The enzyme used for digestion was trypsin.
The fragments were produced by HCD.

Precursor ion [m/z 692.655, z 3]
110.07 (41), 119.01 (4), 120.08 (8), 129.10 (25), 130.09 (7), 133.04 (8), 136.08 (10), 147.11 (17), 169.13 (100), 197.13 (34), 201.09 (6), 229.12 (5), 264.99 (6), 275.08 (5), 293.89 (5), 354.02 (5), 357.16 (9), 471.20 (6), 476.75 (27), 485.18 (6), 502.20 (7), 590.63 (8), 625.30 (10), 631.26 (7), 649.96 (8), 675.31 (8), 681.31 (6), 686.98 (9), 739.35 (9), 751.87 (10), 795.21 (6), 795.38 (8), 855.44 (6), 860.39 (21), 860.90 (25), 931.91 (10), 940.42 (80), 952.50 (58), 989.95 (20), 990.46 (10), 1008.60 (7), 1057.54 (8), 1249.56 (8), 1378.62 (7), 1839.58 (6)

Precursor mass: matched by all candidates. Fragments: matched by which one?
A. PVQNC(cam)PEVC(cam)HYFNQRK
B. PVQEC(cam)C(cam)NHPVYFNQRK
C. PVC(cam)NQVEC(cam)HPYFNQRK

Candidate C, PVC(cam)NQVEC(cam)HPYFNQRK. Matching b and y ions: 6 for A, 5 for B and 13 for C.

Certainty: almost certain, 99%
Marked peaks: 147.11: y1, 855.44: y6, 952.50: y7, 476.75: y7 2+, 625.30: y9 2+, 1378.62: y10, 739.35: y11 2+, 860.39: y13 2+, 940.42: y14 2+, 989.95: y15 2+, 197.13: b2, 357.16: b3, 471.20: b4, 129.10: y1-H2O, 130.09: y1-NH3, 931.91: y14-NH3 2+, 681.31: b6-NH3, 169.13: a2, 686.98: prec-NH3 3+, 229.12: internal VE, 275.08: internal C(cam)N, 502.20: internal VC(cam)NQ, 110.07: immonium H, 120.08: immonium F, 133.04: immonium C(cam), 136.08: immonium Y, 860.90: y13 2+ iso1